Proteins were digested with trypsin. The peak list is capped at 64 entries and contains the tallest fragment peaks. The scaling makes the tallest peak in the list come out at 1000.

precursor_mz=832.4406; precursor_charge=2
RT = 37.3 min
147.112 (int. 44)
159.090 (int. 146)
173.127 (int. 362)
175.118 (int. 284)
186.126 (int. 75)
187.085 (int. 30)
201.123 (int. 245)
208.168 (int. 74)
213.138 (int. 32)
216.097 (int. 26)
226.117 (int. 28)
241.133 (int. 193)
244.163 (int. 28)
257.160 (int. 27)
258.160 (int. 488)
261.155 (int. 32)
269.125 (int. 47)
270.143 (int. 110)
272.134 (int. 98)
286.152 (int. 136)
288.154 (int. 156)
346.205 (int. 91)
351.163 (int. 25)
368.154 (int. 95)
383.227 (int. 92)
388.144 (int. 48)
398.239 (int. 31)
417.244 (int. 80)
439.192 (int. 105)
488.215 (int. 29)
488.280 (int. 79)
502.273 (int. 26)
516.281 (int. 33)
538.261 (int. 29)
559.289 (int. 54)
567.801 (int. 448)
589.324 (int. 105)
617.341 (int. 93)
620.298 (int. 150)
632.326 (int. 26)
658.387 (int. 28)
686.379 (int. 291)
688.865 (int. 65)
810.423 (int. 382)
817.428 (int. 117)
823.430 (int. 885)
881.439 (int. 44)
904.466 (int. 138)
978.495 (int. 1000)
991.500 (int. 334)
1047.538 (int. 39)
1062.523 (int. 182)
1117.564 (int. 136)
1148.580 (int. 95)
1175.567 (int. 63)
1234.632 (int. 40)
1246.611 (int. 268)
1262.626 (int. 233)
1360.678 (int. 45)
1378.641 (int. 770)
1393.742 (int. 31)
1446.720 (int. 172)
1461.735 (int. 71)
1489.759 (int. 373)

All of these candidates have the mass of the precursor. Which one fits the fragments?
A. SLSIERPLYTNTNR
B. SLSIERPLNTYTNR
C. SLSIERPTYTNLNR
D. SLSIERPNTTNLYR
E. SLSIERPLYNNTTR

Answer: C, SLSIERPTYTNLNR. Per candidate, the matched b and y ions number 10 for A, 10 for B, 15 for C, 10 for D and 10 for E.

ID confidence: very strong, 99%
Ions assigned: 175.118 = y1+ | 516.281 = y4+ | 617.341 = y5+ | 881.439 = y7+ | 978.495 = y8+ | 567.801 = y9++ | 632.326 = y10++ | 688.865 = y11++ | 201.123 = b2+ | 288.154 = b3+ | 686.379 = b6+ | 1047.538 = b9+ | 1148.580 = b10+ | 1262.626 = b11+ | 1489.759 = b13+ | 272.134 = y2-NH3+ | 1117.564 = y9-NH3+ | 559.289 = y9-NH3++ | 1246.611 = y10-NH3+ | 1446.720 = y12-NH3+ | 270.143 = b3-H2O+ | 383.227 = b4-H2O+ | 173.127 = a2+ | 658.387 = a6+ | 1234.632 = a11+ | 823.430 = p-H2O++ | 216.097 = internal TN | 286.152 = internal ER